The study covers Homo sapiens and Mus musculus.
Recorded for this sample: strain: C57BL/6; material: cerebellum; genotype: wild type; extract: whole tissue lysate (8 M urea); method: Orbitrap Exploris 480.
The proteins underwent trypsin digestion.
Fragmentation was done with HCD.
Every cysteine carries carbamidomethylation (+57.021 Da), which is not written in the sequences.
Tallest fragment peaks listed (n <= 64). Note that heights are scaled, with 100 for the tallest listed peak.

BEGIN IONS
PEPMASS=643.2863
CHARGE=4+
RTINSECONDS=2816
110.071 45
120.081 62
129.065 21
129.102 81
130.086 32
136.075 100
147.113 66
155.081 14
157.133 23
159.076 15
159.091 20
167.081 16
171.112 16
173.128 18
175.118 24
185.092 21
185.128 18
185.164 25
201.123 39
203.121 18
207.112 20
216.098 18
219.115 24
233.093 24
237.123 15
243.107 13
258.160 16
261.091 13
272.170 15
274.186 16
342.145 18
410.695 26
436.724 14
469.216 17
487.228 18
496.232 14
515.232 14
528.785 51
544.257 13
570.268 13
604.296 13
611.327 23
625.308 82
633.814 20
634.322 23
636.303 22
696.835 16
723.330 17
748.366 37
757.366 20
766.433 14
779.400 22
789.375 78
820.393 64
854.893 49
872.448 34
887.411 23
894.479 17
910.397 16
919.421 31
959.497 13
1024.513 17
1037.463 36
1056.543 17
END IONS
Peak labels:
147.113 → y1 +K
779.400 → y6
696.835 → y11++
789.375 → y13++ +GQ
854.893 → y14++ +M
570.268 → y14+++
919.421 → y15++ +E
261.091 → b2 +EM
129.102 → y1-H2O
130.086 → y1-NH3
887.411 → y15-CH4SO++
910.397 → y15-H2O++
342.145 → b3-H2O
233.093 → a2
110.071 → H immonium
120.081 → F immonium
Peptide: EMVASSQEMGQDFDHVTM(ox)LRDK
Estimated probability: 90%
Modifications: oxidation on M18; Matched intensity: 34%; Backbone bonds with an ion: 7 of 21; Source protein: Spectrin beta chain, erythrocytic (Sptb, P15508)